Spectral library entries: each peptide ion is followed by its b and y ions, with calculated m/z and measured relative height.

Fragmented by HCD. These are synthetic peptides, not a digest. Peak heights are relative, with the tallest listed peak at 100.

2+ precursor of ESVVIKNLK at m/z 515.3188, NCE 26
147.113 : 86 <y1> / 217.082 : 26 <b2>
260.197 : 26 <y2> / 316.150 : 39 <b3>
357.747 : 22 <y6²⁺> / 407.281 : 46 <y7²⁺>
415.219 : 29 <b4> / 450.797 : 79 <y8²⁺>
502.335 : 50 <y4> / 615.419 : 87 <y5>
714.487 : 100 <y6>

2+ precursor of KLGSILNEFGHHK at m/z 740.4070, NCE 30
147.113 : 36 <y1> / 242.186 : 27 <b2>
284.172 : 91 <y2> / 299.208 : 9 <b3>
386.240 : 9 <b4> / 421.231 : 18 <y3>
478.252 : 27 <y4> / 499.324 : 27 <b5>
598.825 : 9 <b11²⁺> / 612.408 : 9 <b6>
619.817 : 55 <y11²⁺> / 625.320 : 27 <y5>
667.354 : 45 <b12²⁺> / 676.359 : 91 <y12²⁺>
754.363 : 18 <y6> / 855.493 : 18 <b8>
868.406 : 64 <y7> / 981.490 : 82 <y8>
1059.583 : 18 <b10> / 1094.574 : 18 <y9>
1181.606 : 18 <y10> / 1196.642 : 64 <b11>
1238.628 : 100 <y11> / 1351.712 : 36 <y12>

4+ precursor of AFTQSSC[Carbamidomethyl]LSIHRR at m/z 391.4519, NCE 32
175.119 : 50 <y1> / 219.113 : 21 <b2>
234.643 : 9 <y3²⁺> / 291.185 : 14 <y4²⁺>
320.160 : 4 <b3> / 334.701 : 57 <y5²⁺>
391.243 : 100 <y6²⁺> / 468.279 : 4 <y3>
471.259 : 68 <y7²⁺> / 514.775 : 38 <y8²⁺>
558.291 : 40 <y9²⁺> / 622.320 : 12 <y10²⁺>

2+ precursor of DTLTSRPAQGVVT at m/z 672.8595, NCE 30
120.066 : 15 <y1> / 217.082 : 21 <b2>
219.134 : 63 <y2> / 330.166 : 8 <b3>
431.214 : 10 <b4> / 485.751 : 7 <b9²⁺>
503.282 : 3 <y5> / 514.262 : 51 <b10²⁺>
518.246 : 3 <b5> / 563.796 : 22 <b11²⁺>
613.330 : 9 <b12²⁺> / 671.372 : 6 <y7>
674.347 : 26 <b6> / 827.473 : 6 <y8>
842.437 : 12 <b8> / 914.505 : 14 <y9>
970.495 : 18 <b9> / 1015.553 : 21 <y10>
1027.517 : 76 <b10> / 1126.585 : 100 <b11>
1128.637 : 5 <y11> / 1225.654 : 6 <b12>

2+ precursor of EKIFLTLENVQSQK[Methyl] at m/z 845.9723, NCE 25
161.128 : 6 <y1> / 258.145 : 17 <b2>
371.229 : 60 <b3> / 376.219 : 14 <y3>
504.278 : 10 <y4> / 518.297 : 23 <b4>
631.381 : 28 <b5> / 717.389 : 26 <y6>
732.429 : 14 <b6> / 781.451 : 14 <y13²⁺>
959.516 : 45 <y8> / 974.556 : 13 <b8>
1060.563 : 100 <y9> / 1088.599 : 2 <b9>
1173.647 : 46 <y10> / 1187.667 : 3 <b10>
1315.726 : 7 <b11> / 1320.716 : 67 <y11>
1433.800 : 31 <y12> / 1530.816 : 3 <b13>